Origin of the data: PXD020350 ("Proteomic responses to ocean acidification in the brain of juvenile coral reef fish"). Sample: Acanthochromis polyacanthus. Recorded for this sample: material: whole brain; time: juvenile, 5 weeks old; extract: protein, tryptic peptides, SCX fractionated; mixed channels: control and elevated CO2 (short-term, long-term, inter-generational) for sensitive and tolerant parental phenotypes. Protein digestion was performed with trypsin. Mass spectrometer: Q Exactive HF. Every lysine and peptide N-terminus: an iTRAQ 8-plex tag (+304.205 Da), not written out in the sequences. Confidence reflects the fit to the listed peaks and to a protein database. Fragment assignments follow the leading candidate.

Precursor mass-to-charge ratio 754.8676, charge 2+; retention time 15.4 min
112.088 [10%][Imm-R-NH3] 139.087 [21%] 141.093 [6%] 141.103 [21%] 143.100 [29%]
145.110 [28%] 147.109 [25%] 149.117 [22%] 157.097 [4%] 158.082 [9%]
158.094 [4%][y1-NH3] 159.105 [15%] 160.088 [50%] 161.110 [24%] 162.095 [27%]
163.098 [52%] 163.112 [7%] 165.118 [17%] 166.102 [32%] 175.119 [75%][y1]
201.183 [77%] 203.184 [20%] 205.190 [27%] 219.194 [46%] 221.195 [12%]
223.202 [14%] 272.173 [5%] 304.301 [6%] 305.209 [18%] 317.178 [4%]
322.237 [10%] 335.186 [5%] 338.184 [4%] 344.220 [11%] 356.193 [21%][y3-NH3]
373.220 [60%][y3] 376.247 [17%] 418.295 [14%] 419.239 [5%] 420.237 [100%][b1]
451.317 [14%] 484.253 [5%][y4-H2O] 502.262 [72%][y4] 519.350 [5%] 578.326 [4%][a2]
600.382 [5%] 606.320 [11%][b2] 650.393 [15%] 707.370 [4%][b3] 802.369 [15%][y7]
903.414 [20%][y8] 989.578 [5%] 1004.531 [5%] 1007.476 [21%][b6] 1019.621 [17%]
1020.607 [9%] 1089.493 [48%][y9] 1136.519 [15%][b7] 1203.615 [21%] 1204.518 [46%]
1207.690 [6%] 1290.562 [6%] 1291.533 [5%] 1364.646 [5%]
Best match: DWTGQDEPTR
P(correct): 99%
Chemical formula: C57[13C]7H97N18[15N]O23
Calculated monoisotopic mass: 1507.7210 Da
Share of listed intensity explained: 36%
Backbone bonds with an ion: 6 of 9
Neutral mass: 1507.721 Da